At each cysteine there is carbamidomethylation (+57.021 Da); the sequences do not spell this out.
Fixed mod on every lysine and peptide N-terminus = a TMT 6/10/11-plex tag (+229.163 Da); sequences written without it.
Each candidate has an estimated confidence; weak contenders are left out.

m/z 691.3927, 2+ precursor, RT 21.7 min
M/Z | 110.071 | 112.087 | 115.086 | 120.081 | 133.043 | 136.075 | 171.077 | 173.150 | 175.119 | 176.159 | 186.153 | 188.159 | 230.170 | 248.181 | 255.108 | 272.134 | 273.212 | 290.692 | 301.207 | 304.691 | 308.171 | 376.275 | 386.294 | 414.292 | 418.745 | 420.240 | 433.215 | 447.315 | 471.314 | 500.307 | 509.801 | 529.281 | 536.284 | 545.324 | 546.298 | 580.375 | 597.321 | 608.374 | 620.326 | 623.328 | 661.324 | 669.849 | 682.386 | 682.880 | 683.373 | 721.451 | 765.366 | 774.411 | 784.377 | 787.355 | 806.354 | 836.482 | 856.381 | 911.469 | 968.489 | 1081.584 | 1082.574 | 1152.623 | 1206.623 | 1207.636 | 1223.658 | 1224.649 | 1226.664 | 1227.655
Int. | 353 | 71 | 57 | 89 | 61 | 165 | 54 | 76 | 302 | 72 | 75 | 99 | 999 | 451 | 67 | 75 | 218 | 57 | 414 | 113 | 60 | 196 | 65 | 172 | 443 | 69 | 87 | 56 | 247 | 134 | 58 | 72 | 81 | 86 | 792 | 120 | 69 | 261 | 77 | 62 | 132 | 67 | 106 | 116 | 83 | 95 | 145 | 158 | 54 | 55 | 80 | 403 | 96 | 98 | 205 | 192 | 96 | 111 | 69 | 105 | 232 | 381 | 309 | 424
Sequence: ALGHLDLSGNR 99%
Formula: C56[13C]4H101N18[15N]O18
Matched intensity: 57%
Backbone bonds with an ion: 8 of 10
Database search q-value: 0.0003
Organism: Homo sapiens
Measured neutral mass: 1380.771 Da
What each peak is:
- 110.071: H immonium
- 112.087: R-NH3 immonium
- 175.119: y1
- 230.170: cleaved tag
- 272.134: y2-NH3
- 273.212: a1
- 301.207: b1
- 308.171: internal LGH
- 386.294: a2
- 414.292: b2
- 418.745: b6++
- 433.215: y4
- 471.314: b3
- 509.801: b8-H2O++
- 546.298: y5
- 580.375: a4
- 608.374: b4
- 661.324: y6
- 682.386: p-H2O++
- 682.880: p-NH3++
- 721.451: b5
- 774.411: y7
- 836.482: b6
- 911.469: y8
- 968.489: y9
- 1081.584: y10

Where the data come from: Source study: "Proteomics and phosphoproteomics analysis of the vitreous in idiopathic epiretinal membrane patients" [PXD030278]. The sample was taken from Homo sapiens. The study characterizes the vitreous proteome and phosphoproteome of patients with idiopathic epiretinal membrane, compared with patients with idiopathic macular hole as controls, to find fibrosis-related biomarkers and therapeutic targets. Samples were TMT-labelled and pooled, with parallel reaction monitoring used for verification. Sample conditions: material: vitreous humor. Peptides were produced with trypsin as the protease. Instrument and fragmentation method: Orbitrap Exploris 480, HCD.